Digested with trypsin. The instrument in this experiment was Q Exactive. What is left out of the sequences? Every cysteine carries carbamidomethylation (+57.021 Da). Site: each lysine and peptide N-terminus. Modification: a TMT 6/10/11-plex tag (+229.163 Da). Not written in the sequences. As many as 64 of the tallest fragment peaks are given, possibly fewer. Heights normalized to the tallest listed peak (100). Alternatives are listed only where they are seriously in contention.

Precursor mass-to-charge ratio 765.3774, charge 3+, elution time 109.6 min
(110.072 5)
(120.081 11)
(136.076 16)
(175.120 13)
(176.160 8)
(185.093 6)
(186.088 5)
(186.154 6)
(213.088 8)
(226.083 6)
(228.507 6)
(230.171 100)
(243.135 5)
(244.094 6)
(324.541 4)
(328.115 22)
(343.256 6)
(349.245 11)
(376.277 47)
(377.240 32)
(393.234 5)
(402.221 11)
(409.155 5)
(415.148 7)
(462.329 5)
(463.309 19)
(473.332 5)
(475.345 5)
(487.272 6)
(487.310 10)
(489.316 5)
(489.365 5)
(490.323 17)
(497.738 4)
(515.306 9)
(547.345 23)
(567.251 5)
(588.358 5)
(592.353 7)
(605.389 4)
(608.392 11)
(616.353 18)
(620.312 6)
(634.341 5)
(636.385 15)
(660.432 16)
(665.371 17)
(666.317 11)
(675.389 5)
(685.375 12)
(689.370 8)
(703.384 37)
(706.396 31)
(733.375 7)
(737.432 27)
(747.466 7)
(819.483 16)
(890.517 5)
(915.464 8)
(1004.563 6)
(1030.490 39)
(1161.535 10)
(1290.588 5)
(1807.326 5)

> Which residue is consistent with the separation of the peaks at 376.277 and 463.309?
It works out to 87.032, which fits serine (S) (residue mass 87.032).

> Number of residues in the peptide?
The peptide is 17 residues long.

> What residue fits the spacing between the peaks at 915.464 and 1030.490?
The peaks are 115.026 apart, matching aspartate (D) with residue mass 115.027.

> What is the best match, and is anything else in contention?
{"GDLTSPDDMENAINESK": "99%"}

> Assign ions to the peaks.
230.171: cleaved tag
328.115: internal PDD
376.277: y1+
402.221: b2+
415.148: internal SPDD
463.309: y2+
487.310: a3+
515.306: b3+
588.358: a4+
592.353: y3+
616.353: b4+
675.389: a5+
685.375: b5-H2O+
689.370: y4-NH3+
703.384: b5+
706.396: y4+
819.483: y5+
890.517: y6+
915.464: b7+
1004.563: y7+
1030.490: b8+
1161.535: b9+
1290.588: b10+

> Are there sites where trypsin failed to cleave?
None present.

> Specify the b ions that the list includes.
b2, b3, b4, b5, b7, b8, b9 and b10.

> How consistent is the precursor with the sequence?
The theoretical value, m/z 765.3789, yields a relative error of -2.0 ppm.

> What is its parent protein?
Sterol-4-alpha-carboxylate 3-dehydrogenase ERG26, decarboxylating (ERG26, P53199), residues 61 to 77.